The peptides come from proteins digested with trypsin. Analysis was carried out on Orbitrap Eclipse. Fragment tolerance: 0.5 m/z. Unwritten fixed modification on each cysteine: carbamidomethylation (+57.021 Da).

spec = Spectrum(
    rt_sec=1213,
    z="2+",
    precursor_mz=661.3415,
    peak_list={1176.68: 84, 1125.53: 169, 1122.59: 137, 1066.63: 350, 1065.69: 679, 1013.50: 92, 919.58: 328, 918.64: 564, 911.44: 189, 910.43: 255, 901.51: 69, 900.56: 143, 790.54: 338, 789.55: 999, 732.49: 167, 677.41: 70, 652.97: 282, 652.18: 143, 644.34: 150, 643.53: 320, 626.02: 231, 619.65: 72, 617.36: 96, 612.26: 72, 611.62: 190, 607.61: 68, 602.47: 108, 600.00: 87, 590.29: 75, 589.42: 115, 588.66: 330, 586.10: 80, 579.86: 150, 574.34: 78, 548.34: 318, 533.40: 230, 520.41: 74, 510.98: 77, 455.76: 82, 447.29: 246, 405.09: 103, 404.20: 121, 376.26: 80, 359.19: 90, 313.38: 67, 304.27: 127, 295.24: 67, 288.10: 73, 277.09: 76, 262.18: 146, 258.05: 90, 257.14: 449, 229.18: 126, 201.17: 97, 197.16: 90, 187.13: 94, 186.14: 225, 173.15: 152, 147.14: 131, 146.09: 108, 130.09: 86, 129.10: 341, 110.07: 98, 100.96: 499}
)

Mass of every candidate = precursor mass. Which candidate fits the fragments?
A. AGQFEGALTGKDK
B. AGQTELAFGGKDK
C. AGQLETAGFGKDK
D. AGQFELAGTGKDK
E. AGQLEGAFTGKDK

A (AGQFEGALTGKDK).

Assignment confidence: confident, 99%
Fragment annotation: y8 (789.55), y10 (1065.69), y9 (918.64), b3 (257.14), y10 M+1 (1066.63), b2 (129.10), y8 M+1 (790.54), b12 2+ or y11-H2O 2+ (588.66), y9 M+1 (919.58), y5 (548.34), y4 (447.29), y12 2+ (626.02), b5 or y10 2+ (533.40), y7 (732.49), y2 (262.18), y9-H2O (900.56), y1 (147.14), a3 (229.18), b4 (404.20), y11-NH3 (1176.68), a4 (376.26), b6 (590.29)